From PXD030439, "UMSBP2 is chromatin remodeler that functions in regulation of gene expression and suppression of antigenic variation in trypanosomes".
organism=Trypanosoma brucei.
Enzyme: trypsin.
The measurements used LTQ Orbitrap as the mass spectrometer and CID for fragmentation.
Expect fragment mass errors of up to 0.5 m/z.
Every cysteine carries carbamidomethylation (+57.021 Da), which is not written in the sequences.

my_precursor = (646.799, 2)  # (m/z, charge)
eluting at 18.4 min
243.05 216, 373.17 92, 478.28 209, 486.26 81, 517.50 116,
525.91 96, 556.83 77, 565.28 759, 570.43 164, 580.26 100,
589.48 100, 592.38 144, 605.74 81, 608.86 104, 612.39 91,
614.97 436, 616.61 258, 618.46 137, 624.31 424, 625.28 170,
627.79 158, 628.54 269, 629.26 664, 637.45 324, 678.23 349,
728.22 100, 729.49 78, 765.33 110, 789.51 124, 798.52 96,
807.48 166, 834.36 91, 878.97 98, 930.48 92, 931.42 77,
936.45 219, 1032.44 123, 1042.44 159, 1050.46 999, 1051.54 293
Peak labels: 478.28 y4 | 565.28 y5 | 678.23 y6 | 807.48 y7 | 936.45 y8 | 1050.46 y9 | 525.91 y9^2 | 243.05 b2 | 486.26 b4 | 728.22 b6 | 930.48 b8 | 1032.44 y9-H2O | 1042.44 b9-NH3 | 637.45 precursor-H2O^2 | 1051.54 y9 M+1
ID: LENEELSDESK (high)
Modified residues: none
Molecular formula: C52H85N13O25
Monoisotopic mass: 1291.5780 Da
Matched intensity: 50%
Cleavages seen: 7 of 10
From protein: 2-oxoisovalerate dehydrogenase subunit alpha (Tb10.70.7550, Q38CH4)
Protein positions: 195-205
Protein's organism: Trypanosoma brucei
Observed mass: 1291.583 Da